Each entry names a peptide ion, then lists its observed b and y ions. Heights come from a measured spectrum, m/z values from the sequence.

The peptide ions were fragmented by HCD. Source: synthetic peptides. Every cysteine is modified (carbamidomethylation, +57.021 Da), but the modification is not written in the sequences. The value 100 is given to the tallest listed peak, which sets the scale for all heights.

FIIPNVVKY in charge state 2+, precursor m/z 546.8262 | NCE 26
182.081 2 y1
261.160 81 b2
310.176 8 y2
360.208 8 y6^2
374.244 14 b3
409.245 3 y3
416.750 19 y7^2
622.356 2 y5
684.408 2 b6
719.409 100 y6
783.476 4 b7
832.493 55 y7
945.577 3 y8

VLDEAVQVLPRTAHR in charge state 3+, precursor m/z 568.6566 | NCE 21
213.160 17 b2
328.187 4 b3
369.212 5 y6^2
425.754 4 y7^2
457.229 2 b4
475.288 3 y8^2
528.266 3 b5
539.317 7 y9^2
588.852 12 y10^2
624.370 11 y11^2
627.335 1 b6
688.891 11 y12^2
746.405 100 y13^2
802.947 11 y14^2

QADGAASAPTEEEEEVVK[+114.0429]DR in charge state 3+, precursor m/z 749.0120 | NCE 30
175.119 16 y1
200.103 13 b2
290.146 19 y2
315.130 12 b3
316.180 4 y4^2
365.714 2 y5^2
372.151 2 b4
443.188 6 b5
514.226 6 b6
532.284 56 y3
601.258 7 b7
623.799 1 y9^2
631.352 75 y4
672.295 20 b8
688.320 3 y10^2
730.421 51 y5
738.844 3 y11^2
769.348 5 b9
787.371 100 y12^2
822.889 24 y13^2
859.463 45 y6
866.405 5 y14^2
870.395 3 b10
901.924 9 y15^2
937.442 1 y16^2
988.506 43 y7
999.438 4 b11
1023.467 1 y18^2
1117.548 28 y8
1128.480 2 b12
1246.591 21 y9
1257.523 1 b13
1375.634 12 y10
1476.681 8 y11
1573.734 15 y12
1644.771 1 y13
1731.803 1 y14

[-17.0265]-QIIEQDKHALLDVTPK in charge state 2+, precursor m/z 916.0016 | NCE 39
147.113 38 y1
225.123 2 b2
244.166 100 y2
338.207 16 b3
345.213 16 y3
444.282 3 y4
467.250 5 b4
488.248 12 b8^2
523.767 7 b9^2
559.309 4 y5
580.309 2 b10^2
694.364 8 b12^2
710.336 3 b6
794.422 3 b14^2
856.514 3 y8
993.573 6 y9
1046.526 14 b9
1159.611 6 b10
1272.695 4 b11
1387.722 8 b12

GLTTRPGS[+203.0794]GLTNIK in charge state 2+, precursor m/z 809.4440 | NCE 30
147.113 85 y1
171.113 9 b2
260.197 52 y2
272.160 13 b3
374.240 28 y3
475.287 16 y4
529.309 100 b5
1089.579 13 y9

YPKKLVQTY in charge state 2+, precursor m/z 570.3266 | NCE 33
182.081 79 y1
261.123 21 b2
283.129 88 y2
365.237 6 b6^2
411.187 5 y3
429.266 8 b7^2
440.269 7 y7^2
479.790 56 b8^2
488.795 100 y8^2
517.313 6 b4
630.397 18 b5
729.466 35 b6
751.435 22 y6
857.524 41 b7
879.530 36 y7
958.572 14 b8
976.583 36 y8

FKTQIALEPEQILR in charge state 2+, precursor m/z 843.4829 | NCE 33
175.119 12 y1
276.171 36 b2
288.203 5 y2
377.218 12 b3
401.287 3 y3
499.287 5 y8^2
505.277 7 b4
529.346 11 y4
618.361 7 b5
658.388 1 y5
689.398 5 b6
755.441 75 y6
769.949 8 y13^2
802.482 3 b7
884.484 36 y7
931.525 4 b8
997.568 47 y8
1068.605 100 y9
1181.689 41 y10
1309.747 22 y11
1410.795 47 y12

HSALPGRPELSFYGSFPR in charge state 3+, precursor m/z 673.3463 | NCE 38
175.119 41 y1
225.098 60 b2
272.172 18 y2
296.135 22 b3
409.219 11 b4
419.240 2 y3
506.272 7 y4
537.274 6 y9^2
563.294 14 y5
726.357 17 y6
728.373 2 y12^2
805.410 70 y14^2
861.952 18 y15^2
873.425 9 y7
897.470 58 y16^2
940.986 100 y17^2
960.457 18 y8
1073.542 19 y9
1202.584 3 y10
1299.637 57 y11

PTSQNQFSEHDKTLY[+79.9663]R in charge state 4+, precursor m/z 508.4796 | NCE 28
175.119 3 y1
199.108 11 b2
286.140 6 b3
316.644 1 y4^2
380.691 2 y5^2
410.183 1 y9^3
414.198 18 b4
418.149 10 y2
438.205 5 y6^2
459.206 3 y10^3
506.734 29 y7^2
528.241 16 b5
531.233 10 y3
571.255 11 y8^2
611.604 3 y14^3
614.772 100 y9^2
632.280 16 y4
645.286 1 y15^3
656.300 13 b6
688.306 81 y10^2
760.375 11 y5
809.357 8 y12^2
875.402 10 y6
1012.461 2 y7

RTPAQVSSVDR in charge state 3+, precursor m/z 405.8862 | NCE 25
175.119 9 y1
178.108 10 b3^2
213.627 7 b4^2
238.627 1 y4^2
258.156 6 b2
277.656 16 b5^2
282.143 4 y5^2
290.146 5 y2
327.190 4 b6^2
331.677 1 y6^2
370.706 4 b7^2
389.214 14 y3
426.246 49 b4
476.246 38 y4
554.305 90 b5
563.278 100 y5
653.373 10 b6
662.347 33 y6
790.405 1 y7

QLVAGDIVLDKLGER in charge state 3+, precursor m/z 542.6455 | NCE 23
175.119 1 y1
242.150 9 b2
301.685 2 y5^2
341.218 4 b3
359.198 1 y6^2
361.183 2 y3
415.740 4 y7^2
465.274 4 y8^2
474.267 2 y4
521.816 9 y9^2
579.330 6 y10^2
602.362 2 y5
607.841 65 y11^2
643.359 100 y12^2
692.893 54 y13^2
717.389 3 y6
749.435 3 y14^2
830.473 3 y7
929.541 1 y8